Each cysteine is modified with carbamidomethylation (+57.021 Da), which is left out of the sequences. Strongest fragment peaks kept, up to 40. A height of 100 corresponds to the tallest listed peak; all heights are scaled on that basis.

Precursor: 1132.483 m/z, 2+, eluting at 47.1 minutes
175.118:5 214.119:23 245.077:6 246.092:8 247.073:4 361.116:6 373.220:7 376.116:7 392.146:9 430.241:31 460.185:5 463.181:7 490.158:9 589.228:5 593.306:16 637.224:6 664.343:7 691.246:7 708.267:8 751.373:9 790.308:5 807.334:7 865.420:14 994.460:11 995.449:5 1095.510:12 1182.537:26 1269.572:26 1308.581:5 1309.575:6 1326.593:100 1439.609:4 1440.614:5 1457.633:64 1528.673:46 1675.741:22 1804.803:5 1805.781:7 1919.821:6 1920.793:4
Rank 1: VNMDEFAMGSSTENSAYGPTR [99%]
Modifications: none
Monoisotopic mass: 2262.9521 Da
Cleavages seen: 18 of 20
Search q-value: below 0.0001
Protein: Glutamyl-tRNA(Gln) amidotransferase subunit A (gatA, Q0RDI2)
Protein's organism: Frankia alni
Measured neutral mass: 2262.951 Da
Peak annotations: y13 (1326.593); y14 (1457.633); y15 (1528.673); y4 (430.241); y11 (1182.537); y12 (1269.572); b2 (214.119); y16 (1675.741); y5 (593.306); y8 (865.420); y10 (1095.510); y9 (994.460); internal-DEF (392.146); internal-NMDE (490.158); y7 (751.373); internal-NM (246.092); y6 (664.343); b7 (807.334); y3 (373.220); internal-DEFA (463.181); internal-MDE (376.116); internal-NMD (361.116); y13-NH3 (1309.575); y18 (1919.821); internal-DE (245.077); y13-H2O (1308.581); b7-NH3 (790.308); y1 (175.118); b5 (589.228); b4 (460.185); y14-NH3 (1440.614); internal-MD (247.073); y14-H2O (1439.609)

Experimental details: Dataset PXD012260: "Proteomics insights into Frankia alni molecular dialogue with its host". The specimen is from Frankia alni ACN14a. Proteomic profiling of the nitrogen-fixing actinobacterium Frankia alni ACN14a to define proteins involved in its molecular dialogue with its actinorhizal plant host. Experimental condition: strain: ACN14a. For digestion, trypsin was used. Acquisition instrument: Q Exactive.